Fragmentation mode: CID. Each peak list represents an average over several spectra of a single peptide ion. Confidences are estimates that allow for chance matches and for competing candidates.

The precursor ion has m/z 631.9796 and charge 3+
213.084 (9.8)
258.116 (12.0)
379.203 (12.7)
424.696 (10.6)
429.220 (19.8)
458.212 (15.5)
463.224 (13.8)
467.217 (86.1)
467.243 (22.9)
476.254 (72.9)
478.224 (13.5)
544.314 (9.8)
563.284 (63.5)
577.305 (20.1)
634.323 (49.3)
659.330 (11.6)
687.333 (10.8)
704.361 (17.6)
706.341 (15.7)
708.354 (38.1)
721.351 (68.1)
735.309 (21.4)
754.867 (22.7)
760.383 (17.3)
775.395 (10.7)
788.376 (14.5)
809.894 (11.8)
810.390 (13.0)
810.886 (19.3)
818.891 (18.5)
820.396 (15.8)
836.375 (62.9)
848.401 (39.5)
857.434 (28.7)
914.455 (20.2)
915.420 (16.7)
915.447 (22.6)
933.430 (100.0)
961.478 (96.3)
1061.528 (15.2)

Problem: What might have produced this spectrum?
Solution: AWQPHDLLPDSASPGFR
Est. probability: 99%

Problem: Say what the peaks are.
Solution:
213.084: internal PD
258.116: b2
379.203: y3
424.696: b7^2
458.212: y9-18^2
463.224: internal PHDL
467.217: y9^2
476.254: y4
563.284: y5
634.323: y6
706.341: y13^2
721.351: y7
735.309: b6
754.867: y14^2
809.894: y15-18^2
810.390: y15-17^2
810.886: y15-17^2+i
818.891: y15^2
820.396: a7
836.375: y8
848.401: b7
915.420: y9-18
933.430: y9
961.478: b8

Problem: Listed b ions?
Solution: b2, b6, b7 and b8.

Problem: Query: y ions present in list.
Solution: y3, y4, y5, y6, y7, y8, y9, y13, y14 and y15.

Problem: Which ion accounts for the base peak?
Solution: At m/z 933.430 the ion is y9, which denotes the last 9 residues (PDSASPGFR), charge 1+.

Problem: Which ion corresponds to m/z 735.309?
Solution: The peak at m/z 735.309 is the ion b6, which here means the first 6 residues (AWQPHD), charge 1+.